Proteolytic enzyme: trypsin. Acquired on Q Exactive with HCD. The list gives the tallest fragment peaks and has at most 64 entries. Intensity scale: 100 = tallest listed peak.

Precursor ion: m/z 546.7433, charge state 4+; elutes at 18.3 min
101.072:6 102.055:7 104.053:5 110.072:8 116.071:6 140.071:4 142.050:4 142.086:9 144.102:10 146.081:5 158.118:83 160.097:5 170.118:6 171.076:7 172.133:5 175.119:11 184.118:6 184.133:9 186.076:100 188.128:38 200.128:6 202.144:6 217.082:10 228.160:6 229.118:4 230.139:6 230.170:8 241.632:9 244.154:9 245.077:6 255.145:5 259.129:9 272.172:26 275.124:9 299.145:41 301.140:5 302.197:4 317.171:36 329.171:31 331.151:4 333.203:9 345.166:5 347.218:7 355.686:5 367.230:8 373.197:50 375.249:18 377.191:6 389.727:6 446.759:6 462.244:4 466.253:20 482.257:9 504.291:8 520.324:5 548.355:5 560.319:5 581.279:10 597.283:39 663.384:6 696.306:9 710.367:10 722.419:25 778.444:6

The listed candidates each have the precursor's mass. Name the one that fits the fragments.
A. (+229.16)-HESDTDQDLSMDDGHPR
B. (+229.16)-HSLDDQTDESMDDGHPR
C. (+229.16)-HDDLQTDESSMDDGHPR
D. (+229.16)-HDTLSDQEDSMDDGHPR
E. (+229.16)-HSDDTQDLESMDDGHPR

C, peptide (+229.16)-HDDLQTDESSMDDGHPR.

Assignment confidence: confident, 99%
Peak assignments:
  101.07 Imm-Q
  102.06 Imm-E
  104.05 Imm-M
  110.07 Imm-H
  175.12 y1
  184.12 b1 2+
  230.17 intact tag
  241.63 b2 2+
  255.15 y2-NH3
  272.17 y2
  299.15 b3 2+
  355.69 b4 2+
  367.23 b1
  466.25 y4
  482.26 b2
  581.28 y5
  597.28 b3
  696.31 y6
  710.37 b4